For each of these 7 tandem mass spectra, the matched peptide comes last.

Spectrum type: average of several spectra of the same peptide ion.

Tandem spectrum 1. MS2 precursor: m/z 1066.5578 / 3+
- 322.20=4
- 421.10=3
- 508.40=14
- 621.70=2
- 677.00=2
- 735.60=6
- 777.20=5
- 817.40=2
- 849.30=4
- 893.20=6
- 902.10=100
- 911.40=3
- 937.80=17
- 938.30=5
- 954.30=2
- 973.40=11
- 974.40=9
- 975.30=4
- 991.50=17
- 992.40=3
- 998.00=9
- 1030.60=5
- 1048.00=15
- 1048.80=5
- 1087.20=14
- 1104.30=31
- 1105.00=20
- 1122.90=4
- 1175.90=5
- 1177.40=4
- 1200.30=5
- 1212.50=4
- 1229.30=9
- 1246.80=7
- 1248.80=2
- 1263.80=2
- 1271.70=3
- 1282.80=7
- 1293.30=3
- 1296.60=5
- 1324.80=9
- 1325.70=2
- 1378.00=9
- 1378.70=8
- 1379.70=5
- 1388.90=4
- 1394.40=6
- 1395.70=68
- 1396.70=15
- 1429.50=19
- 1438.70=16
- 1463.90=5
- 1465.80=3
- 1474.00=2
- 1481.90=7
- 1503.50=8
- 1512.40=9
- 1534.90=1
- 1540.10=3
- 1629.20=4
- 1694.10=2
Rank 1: GNVSNYAATIGYLASPLSVALQASNNLSVFR, 90%
Protein's organism: Schizosaccharomyces pombe
Labelled peaks:
* 322.20 = y2
* 508.40 = y4
* 735.60 = y6
* 1248.80 = y11
* 902.10 = y17²⁺
* 937.80 = y18²⁺
* 1104.30 = y21²⁺
* 1246.80 = y24²⁺
* 991.50 = b10
* 1324.80 = b13
* 1395.70 = b14
* 1438.70 = b29²⁺
* 1512.40 = b30²⁺
* 893.20 = y17-H2O²⁺
* 973.40 = b10-H2O
* 1030.60 = b11-H2O
* 1378.70 = b14-NH3
* 1465.80 = b15-NH3
* 1087.20 = b22-H2O²⁺
* 1503.50 = b30-H2O²⁺
* 992.40 = b10 M+1
* 1325.70 = b13 M+1
* 1379.70 = b14-NH3 M+1
* 1396.70 = b14 M+1

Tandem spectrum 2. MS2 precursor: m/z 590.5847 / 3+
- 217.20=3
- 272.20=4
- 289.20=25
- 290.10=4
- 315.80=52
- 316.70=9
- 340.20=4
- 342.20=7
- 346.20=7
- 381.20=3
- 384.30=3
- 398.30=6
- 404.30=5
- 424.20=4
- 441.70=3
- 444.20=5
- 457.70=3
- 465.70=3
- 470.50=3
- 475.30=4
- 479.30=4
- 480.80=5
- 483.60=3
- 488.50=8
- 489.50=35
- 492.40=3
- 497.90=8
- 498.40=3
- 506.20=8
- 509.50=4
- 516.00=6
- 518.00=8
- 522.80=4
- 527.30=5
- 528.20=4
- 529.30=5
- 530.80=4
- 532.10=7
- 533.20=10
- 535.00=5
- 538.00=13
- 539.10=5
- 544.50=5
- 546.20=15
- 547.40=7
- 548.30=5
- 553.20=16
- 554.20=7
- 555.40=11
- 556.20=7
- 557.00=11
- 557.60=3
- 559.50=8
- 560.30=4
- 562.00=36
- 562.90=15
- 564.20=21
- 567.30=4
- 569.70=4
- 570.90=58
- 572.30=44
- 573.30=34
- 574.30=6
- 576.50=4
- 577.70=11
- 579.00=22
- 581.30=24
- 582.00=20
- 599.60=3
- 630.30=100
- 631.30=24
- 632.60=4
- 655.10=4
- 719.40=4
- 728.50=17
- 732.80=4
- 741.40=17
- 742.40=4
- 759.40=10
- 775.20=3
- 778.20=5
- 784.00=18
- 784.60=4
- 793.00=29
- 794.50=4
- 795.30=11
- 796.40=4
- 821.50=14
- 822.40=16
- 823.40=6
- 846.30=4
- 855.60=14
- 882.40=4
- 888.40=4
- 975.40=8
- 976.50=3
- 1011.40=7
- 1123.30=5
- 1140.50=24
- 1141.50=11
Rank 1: ANEM(+15.99)HPVSEEPEDNR, 99%
Protein's organism: Schizosaccharomyces pombe
Labelled peaks:
* 289.20 = y2
* 404.30 = y3
* 533.20 = y4
* 630.30 = y5
* 315.80 = y5²⁺
* 759.40 = y6
* 888.40 = y7
* 975.40 = y8
* 538.00 = y9²⁺
* 728.50 = y12²⁺
* 793.00 = y13²⁺
* 795.30 = b7
* 882.40 = b8
* 1011.40 = b9
* 506.20 = b9²⁺
* 1140.50 = b10
* 570.90 = b10²⁺
* 784.00 = y13-H2O²⁺
* 581.30 = b5-H2O
* 562.00 = b10-H2O²⁺
* 741.40 = b13²⁺ or y6-H2O
* 631.30 = y5 M+1
* 796.40 = b7 M+1
* 976.50 = y8 M+1
* 1141.50 = b10 M+1

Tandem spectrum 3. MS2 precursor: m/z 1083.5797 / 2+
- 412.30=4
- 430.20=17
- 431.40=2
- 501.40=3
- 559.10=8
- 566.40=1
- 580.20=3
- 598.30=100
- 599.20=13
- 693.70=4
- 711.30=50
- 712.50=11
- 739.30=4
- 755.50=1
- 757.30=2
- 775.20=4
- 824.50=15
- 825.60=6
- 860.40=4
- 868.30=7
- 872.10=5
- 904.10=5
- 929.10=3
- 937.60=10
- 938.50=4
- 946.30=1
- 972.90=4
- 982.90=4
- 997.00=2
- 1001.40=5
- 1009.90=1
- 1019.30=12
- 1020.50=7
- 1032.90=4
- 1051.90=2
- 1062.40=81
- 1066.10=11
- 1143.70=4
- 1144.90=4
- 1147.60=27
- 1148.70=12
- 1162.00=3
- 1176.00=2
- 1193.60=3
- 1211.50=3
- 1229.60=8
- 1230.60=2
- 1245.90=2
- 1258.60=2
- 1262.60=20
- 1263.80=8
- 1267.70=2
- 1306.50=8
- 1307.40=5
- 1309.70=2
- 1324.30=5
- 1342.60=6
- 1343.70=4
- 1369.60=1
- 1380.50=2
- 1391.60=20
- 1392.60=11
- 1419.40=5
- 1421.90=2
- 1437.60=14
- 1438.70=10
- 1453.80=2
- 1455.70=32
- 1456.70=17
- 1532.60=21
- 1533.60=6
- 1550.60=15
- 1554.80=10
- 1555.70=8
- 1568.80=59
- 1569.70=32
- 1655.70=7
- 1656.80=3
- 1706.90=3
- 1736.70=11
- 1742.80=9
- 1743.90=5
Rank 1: FYLSTYEDPILLIPAPWK, 99%
Protein's organism: Schizosaccharomyces pombe
Labelled peaks:
* 430.20 = y3
* 501.40 = y4
* 598.30 = y5
* 711.30 = y6
* 824.50 = y7
* 937.60 = y8
* 1147.60 = y10
* 1262.60 = y11
* 1391.60 = y12
* 1554.80 = y13
* 1742.80 = y15
* 872.10 = y15²⁺
* 775.20 = b6
* 1019.30 = b8
* 1229.60 = b10
* 1342.60 = b11
* 1455.70 = b12
* 1568.80 = b13
* 1736.70 = b15
* 412.30 = y3-H2O
* 580.20 = y5-H2O
* 757.30 = b6-H2O
* 1001.40 = b8-H2O
* 1211.50 = b10-H2O
* 1437.60 = b12-H2O
* 1550.60 = b13-H2O
* 431.40 = y3 M+1
* 599.20 = y5 M+1
* 825.60 = y7 M+1
* 938.50 = y8 M+1
* 1148.70 = y10 M+1
* 1230.60 = b10 M+1
* 1343.70 = b11 M+1
* 1392.60 = y12 M+1
* 1438.70 = b12-H2O M+1
* 1456.70 = b12 M+1
* 1555.70 = y13 M+1
* 1569.70 = b13 M+1
* 1743.90 = y15 M+1

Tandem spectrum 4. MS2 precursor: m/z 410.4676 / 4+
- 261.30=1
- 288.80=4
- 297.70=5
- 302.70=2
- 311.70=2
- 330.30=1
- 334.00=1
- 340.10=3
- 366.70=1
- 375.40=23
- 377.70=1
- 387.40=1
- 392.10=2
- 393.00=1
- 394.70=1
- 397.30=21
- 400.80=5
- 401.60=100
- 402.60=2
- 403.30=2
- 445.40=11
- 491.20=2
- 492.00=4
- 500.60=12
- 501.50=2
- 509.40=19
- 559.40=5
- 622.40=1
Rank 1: EHEIIQTEYHVIK, 90%
Protein's organism: Schizosaccharomyces pombe
Labelled peaks:
* 445.40 = y7²⁺
* 340.10 = y8³⁺
* 311.70 = b5²⁺
* 375.40 = b6²⁺
* 500.60 = y8-H2O²⁺ or y8-NH3²⁺
* 509.40 = y8²⁺ or b4

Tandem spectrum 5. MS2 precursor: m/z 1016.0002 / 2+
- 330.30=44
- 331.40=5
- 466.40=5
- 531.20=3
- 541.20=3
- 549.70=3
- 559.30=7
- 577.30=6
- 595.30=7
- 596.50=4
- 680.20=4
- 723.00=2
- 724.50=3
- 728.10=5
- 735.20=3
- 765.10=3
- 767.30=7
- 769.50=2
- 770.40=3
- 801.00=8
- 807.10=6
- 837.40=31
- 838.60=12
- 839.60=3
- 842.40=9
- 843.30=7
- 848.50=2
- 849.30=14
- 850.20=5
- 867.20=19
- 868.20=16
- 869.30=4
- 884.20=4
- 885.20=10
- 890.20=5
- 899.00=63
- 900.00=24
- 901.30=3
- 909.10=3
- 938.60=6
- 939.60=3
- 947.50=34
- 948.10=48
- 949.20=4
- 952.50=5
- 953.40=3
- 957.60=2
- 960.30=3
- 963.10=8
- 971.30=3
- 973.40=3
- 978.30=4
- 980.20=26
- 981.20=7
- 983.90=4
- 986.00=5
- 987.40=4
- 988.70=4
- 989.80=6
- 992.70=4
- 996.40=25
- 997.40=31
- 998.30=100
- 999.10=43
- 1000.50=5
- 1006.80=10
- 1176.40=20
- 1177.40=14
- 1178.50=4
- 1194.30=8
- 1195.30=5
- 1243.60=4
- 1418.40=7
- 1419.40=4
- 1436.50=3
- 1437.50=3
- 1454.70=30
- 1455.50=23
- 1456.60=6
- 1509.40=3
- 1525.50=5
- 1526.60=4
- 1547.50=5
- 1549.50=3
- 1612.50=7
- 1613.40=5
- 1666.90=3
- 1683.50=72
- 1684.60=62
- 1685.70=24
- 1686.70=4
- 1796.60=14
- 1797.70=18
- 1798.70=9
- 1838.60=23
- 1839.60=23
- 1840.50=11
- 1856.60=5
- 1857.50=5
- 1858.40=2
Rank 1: HPLASAPNGSFDIEEYKR, 99%
Protein's organism: Schizosaccharomyces pombe
Labelled peaks:
* 595.30 = y4
* 837.40 = y6
* 952.50 = y7
* 1243.60 = y10
* 1454.70 = y12
* 1525.50 = y13
* 1612.50 = y14
* 1683.50 = y15
* 842.40 = y15²⁺
* 1796.60 = y16
* 899.00 = y16²⁺
* 947.50 = y17²⁺
* 1194.30 = b12
* 559.30 = b6-H2O
* 770.40 = b8-H2O
* 1176.40 = b12-H2O
* 1418.40 = b14-H2O
* 1547.50 = b15-H2O
* 1838.60 = b17-H2O
* 1006.80 = p-H2O²⁺
* 838.60 = y6 M+1
* 953.40 = y7 M+1
* 1195.30 = b12 M+1
* 1455.50 = y12 M+1
* 1526.60 = y13 M+1
* 1613.40 = y14 M+1
* 1684.60 = y15 M+1
* 1797.70 = y16 M+1
* 1839.60 = b17-H2O M+1

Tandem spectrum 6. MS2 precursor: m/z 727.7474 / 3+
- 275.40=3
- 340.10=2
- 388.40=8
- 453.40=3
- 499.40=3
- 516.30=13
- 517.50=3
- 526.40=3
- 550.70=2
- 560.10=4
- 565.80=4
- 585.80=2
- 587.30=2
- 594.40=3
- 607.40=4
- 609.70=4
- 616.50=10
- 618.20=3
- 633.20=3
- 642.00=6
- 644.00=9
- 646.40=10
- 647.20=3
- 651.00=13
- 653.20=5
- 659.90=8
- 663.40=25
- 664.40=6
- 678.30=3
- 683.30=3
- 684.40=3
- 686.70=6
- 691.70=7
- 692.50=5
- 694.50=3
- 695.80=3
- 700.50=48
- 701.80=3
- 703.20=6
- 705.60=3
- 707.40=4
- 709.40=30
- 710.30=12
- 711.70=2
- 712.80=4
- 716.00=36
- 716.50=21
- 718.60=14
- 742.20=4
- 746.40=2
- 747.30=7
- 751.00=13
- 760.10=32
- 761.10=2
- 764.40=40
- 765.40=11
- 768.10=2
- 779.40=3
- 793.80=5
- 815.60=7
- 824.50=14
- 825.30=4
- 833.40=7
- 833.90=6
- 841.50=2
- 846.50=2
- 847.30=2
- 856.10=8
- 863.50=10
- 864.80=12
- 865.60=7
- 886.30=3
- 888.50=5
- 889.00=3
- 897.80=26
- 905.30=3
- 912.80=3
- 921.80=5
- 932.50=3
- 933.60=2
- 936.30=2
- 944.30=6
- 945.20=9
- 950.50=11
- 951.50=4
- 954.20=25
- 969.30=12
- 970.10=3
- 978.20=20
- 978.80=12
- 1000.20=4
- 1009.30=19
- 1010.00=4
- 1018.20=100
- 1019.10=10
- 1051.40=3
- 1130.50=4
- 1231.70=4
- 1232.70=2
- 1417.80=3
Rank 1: IIILPGHSADLTSVTFQIQK, 99%
Protein's organism: Schizosaccharomyces pombe
Labelled peaks:
* 388.40 = y3
* 516.30 = y4
* 663.40 = y5
* 764.40 = y6
* 863.50 = y7
* 950.50 = y8
* 864.80 = y16²⁺
* 978.20 = y18²⁺
* 453.40 = b4
* 607.40 = b6
* 565.80 = b11²⁺
* 1231.70 = b12
* 616.50 = b12²⁺
* 659.90 = b13²⁺
* 1417.80 = b14
* 709.40 = b14²⁺
* 760.10 = b15²⁺
* 897.80 = b17²⁺
* 954.20 = b18²⁺
* 1018.20 = b19²⁺
* 746.40 = y6-H2O
* 846.50 = y7-NH3
* 932.50 = y8-H2O
* 651.00 = b13-H2O²⁺
* 700.50 = b14-H2O²⁺
* 751.00 = b15-H2O²⁺
* 824.50 = b16-H2O²⁺
* 945.20 = b18-H2O²⁺
* 1009.30 = b19-H2O²⁺
* 716.50 = a7
* 646.40 = y5-NH3 or y18-H2O³⁺
* 664.40 = y5 M+1
* 765.40 = y6 M+1
* 951.50 = y8 M+1
* 1232.70 = b12 M+1

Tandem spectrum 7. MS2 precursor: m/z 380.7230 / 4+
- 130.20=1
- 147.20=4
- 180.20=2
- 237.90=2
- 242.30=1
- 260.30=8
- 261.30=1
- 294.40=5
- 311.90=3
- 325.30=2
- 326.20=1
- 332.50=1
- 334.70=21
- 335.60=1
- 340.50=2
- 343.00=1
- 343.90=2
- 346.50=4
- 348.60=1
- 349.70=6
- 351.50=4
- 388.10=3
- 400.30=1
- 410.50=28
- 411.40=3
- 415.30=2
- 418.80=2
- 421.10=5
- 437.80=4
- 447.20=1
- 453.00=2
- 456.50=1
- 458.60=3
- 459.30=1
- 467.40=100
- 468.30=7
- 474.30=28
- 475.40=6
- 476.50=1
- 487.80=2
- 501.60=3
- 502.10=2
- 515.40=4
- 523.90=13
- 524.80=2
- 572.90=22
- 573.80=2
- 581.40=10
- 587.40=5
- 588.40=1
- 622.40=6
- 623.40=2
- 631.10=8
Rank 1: HQRGIVGANLDVIK, 99%
Labelled peaks:
* 147.20 = y1
* 260.30 = y2
* 474.30 = y4
* 587.40 = y5
* 294.40 = y5²⁺
* 410.50 = b8²⁺
* 467.40 = b9²⁺
* 523.90 = b10²⁺
* 581.40 = b11²⁺
* 631.10 = b12²⁺
* 475.40 = y4 M+1
* 588.40 = y5 M+1

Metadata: Sample species: Schizosaccharomyces pombe. Fragmentation used: CID. Fragment tolerance: 0.5 m/z.